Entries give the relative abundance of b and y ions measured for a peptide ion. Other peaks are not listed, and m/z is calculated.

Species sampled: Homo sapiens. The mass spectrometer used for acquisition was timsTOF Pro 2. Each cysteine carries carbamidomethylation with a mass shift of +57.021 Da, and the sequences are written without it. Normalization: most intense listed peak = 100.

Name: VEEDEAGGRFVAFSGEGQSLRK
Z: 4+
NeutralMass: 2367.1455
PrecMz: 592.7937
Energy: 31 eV
mass_to_charge: [303.2139,358.1609,409.2299,416.2980,437.7407,473.1878,481.2567,503.3300,545.7437,554.7909,590.3094,631.3886,639.8437,673.2675,688.4100,791.4285,817.4526,819.9391,848.4499,874.4741,883.9684,933.4186,943.4116,948.4897,961.5062,1006.0032,1033.4767,1070.5245,1090.4800,1108.5746,1179.6117,1407.6539]
abundance: [100.00,78.17,86.62,61.96,69.73,48.58,73.24,28.17,68.99,70.41,48.58,48.58,52.83,42.26,44.36,7.75,33.11,92.97,64.79,83.79,66.21,50.00,57.03,65.48,54.25,30.27,63.38,78.17,40.14,64.06,45.07,28.88]
annotation: ["y2","b3","y7(2+)","y3","y8(2+)","b4","y9(2+)","y4","b10(2+)","y10(2+)","y11(2+)","y5","y12(2+)","b6","y6","y14(2+)","y7","y15(2+)","y16(2+)","y8","y17(2+)","b18(2+)","b9","y18(2+)","y9","y19(2+)","b20(2+)","y20(2+)","b10","y10","y11","b13"]

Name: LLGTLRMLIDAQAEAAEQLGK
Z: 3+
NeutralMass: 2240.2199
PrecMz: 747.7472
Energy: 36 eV
mass_to_charge: [204.1343,227.1754,284.1969,317.2183,385.2445,445.2769,449.7808,498.3286,506.3228,563.8363,574.3195,599.3549,645.3566,654.4297,663.3841,698.9027,716.3937,728.8857,785.4702,798.9425,845.4363,872.4565,898.5543,916.4734,928.9986,963.0117,979.5224,1008.0331,1011.6383,1019.5537,1044.5320,1064.5752,1115.5691,1126.6653,1197.7024,1230.5961,1325.7610]
abundance: [35.50,53.08,34.28,33.89,9.39,42.04,44.48,27.76,43.26,73.05,99.61,25.71,57.57,28.56,99.17,48.17,79.59,51.86,9.80,33.06,75.93,33.06,39.99,84.08,49.80,46.12,39.99,100.00,50.63,17.96,32.25,44.09,24.90,24.49,22.05,12.24,39.99]
annotation: ["y2","b2","b3","y3","b4","y4","b8(2+)","b5","b9(2+)","b10(2+)","y5","b11(2+)","y6","b6","b12(2+)","b13(2+)","y7","y14(2+)","b7","b15(2+)","y8","y16(2+)","b8","y9","y17(2+)","b18(2+)","y18(2+)","y19(2+)","b9","b19(2+)","y10","y20(2+)","y11","b10","b11","y12","b12"]

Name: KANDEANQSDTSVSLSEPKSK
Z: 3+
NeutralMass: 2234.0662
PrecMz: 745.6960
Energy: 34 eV
mass_to_charge: [436.1989,438.2453,459.2926,487.7795,537.2283,558.2518,588.3351,629.2889,631.2682,675.3672,724.3184,743.3318,746.8781,780.8605,788.4512,839.4182,871.3904,875.4833,958.4225,974.5517,1044.9877,1061.5837,1073.4495,1162.6313,1174.4971,1261.5291,1447.6295,1560.7136]
abundance: [51.07,77.73,68.46,59.77,81.54,34.79,21.19,39.14,64.11,32.62,100.00,59.77,68.46,54.88,28.81,46.19,47.29,49.46,38.04,49.46,52.73,21.74,37.50,32.62,44.56,38.04,45.12,4.89]
annotation: ["b8(2+)","y8(2+)","y4","y9(2+)","b10(2+)","b5","y5","b6","b12(2+)","y6","b14(2+)","b7","y14(2+)","b15(2+)","y7","y16(2+)","b8","y8","b9","y9","b20(2+)","y10","b10","y11","b11","b12","b14","b15"]

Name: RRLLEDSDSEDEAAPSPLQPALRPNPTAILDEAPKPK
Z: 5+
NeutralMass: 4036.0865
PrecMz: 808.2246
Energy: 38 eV
mass_to_charge: [392.7136,449.2556,469.3133,493.2567,536.7727,540.3504,601.2940,640.3665,658.8075,669.3930,723.3288,758.8474,783.4471,784.4199,794.3659,842.8923,886.4083,897.5040,916.0255,964.5518,991.4767,1010.5881,1028.5811,1055.5060,1081.6252,1133.6495,1177.1655,1225.6919]
abundance: [31.32,29.49,20.63,29.49,11.75,17.49,27.42,33.69,34.72,18.02,34.99,19.06,20.36,26.90,25.85,17.49,100.00,17.75,22.72,51.17,34.72,14.36,22.97,21.67,24.02,19.06,27.93,2.61]
annotation: ["y7(2+)","y8(2+)","y4","b8(2+)","b9(2+)","y5","b10(2+)","y12(2+)","b11(2+)","y6","b12(2+)","b13(2+)","b6","y7","b14(2+)","b15(2+)","b16(2+)","y8","y17(2+)","y18(2+)","b18(2+)","y9","y19(2+)","b19(2+)","y10","y21(2+)","y22(2+)","y23(2+)"]

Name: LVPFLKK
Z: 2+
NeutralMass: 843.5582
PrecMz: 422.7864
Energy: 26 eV
mass_to_charge: [213.1598,275.2078,388.2918,535.3602,632.4130,731.4814]
abundance: [13.77,18.46,20.36,14.67,100.00,4.39]
annotation: ["b2","y2","y3","y4","y5","y6"]